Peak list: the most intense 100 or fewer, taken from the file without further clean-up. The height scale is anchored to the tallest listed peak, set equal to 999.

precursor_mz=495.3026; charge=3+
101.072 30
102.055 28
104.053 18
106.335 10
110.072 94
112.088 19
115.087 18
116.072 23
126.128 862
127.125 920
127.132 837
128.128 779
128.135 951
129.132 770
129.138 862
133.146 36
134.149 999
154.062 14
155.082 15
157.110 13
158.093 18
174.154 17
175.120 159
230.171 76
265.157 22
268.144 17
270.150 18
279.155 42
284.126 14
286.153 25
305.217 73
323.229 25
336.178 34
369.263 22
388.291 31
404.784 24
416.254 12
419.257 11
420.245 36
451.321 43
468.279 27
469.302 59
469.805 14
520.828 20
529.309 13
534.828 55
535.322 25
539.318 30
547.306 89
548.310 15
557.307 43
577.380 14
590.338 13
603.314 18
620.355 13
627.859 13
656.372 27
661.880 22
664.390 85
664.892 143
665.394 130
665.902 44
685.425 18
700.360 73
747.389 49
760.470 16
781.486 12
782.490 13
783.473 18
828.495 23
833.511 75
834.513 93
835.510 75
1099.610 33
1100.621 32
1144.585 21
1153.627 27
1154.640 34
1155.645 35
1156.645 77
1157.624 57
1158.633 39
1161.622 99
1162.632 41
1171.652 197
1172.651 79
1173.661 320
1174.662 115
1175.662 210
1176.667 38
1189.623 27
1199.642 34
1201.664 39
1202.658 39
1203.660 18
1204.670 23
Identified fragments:
reporter ion 134.149
reporter ion 128.135
reporter ion 127.125
reporter ion 126.128
reporter ion 129.138
reporter ion 127.132
reporter ion 128.128
reporter ion 129.132
y1+ 175.120
y4+ 547.306
cleaved tag 305.217
b3++ 469.302
b4++ 534.828
y6+ 747.389
reporter ion 133.146
Q immonium 101.072
E immonium 102.055
y2-NH3+ 286.153
b2++ 404.784
b1++ 369.263
R-NH3 immonium 112.088
y1-NH3+ 158.093
M immonium 104.053
y4+ isotope 548.310
b3++ isotope 469.805
y1-H2O+ 157.110
y3+ 416.254
Possible identities:
  [+304.2071]-K[+304.2071]AEMLQR | 95%
Mods: a TMTpro tag on the N-terminus and a TMTpro tag on K1
Calculated monoisotopic mass: 1482.8838 Da
Error: +1.5 ppm
Matched intensity: 70%
Bonds covered: 5 of 6
Protein's organism: Mus musculus
Observed mass: 1482.886 Da
Residues the ladder does not order: L5-Q6

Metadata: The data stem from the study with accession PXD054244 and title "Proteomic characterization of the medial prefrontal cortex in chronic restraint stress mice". Species sampled: Mus musculus. Recorded for this sample: material: medial prefrontal cortex. The proteins were cleaved with trypsin. Instrument for these spectra: Orbitrap Fusion Lumos.